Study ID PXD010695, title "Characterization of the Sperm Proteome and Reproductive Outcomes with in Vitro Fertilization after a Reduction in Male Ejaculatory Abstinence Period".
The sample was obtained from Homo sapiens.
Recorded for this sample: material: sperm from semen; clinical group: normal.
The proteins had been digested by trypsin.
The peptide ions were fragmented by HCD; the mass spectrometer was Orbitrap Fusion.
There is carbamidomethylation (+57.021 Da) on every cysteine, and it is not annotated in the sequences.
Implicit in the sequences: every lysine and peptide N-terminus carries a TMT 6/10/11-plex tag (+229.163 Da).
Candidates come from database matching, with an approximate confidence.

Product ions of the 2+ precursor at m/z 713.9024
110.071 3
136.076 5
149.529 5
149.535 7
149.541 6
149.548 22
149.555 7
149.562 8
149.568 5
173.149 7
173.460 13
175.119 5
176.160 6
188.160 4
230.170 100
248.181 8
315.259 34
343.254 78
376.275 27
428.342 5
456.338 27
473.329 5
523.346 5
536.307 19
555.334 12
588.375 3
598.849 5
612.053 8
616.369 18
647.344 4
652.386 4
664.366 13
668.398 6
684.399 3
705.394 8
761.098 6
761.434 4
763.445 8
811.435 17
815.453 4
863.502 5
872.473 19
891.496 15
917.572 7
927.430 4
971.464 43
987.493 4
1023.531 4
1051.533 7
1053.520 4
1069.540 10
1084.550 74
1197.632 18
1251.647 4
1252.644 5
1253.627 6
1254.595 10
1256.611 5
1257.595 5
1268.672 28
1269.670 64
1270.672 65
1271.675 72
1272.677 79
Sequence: LICFQCK
Probability: 99%
Other candidates: nothing close
Chemical formula: C58[13C]8H109N13[15N]2O15S2
Calculated mass: 1425.7878 Da
Precursor error: +1.7 ppm
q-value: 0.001
Source protein: E3 ubiquitin-protein ligase TRIM69 (TRIM69, Q86WT6)
Protein's organism: Homo sapiens
Peak labels: 376.28 [y1] | 536.31 [y2] | 664.37 [y3] | 811.44 [y4] | 971.46 [y5] | 1084.55 [y6] | 343.25 [b1] | 456.34 [b2] | 616.37 [b3] | 763.45 [b4] | 891.50 [b5] | 1051.53 [b6] | 647.34 [y3-NH3] | 315.26 [a1] | 428.34 [a2] | 588.38 [a3] | 863.50 [a5] | 1023.53 [a6] | 705.39 [precursor-NH3^2] | 230.17 [intact tag]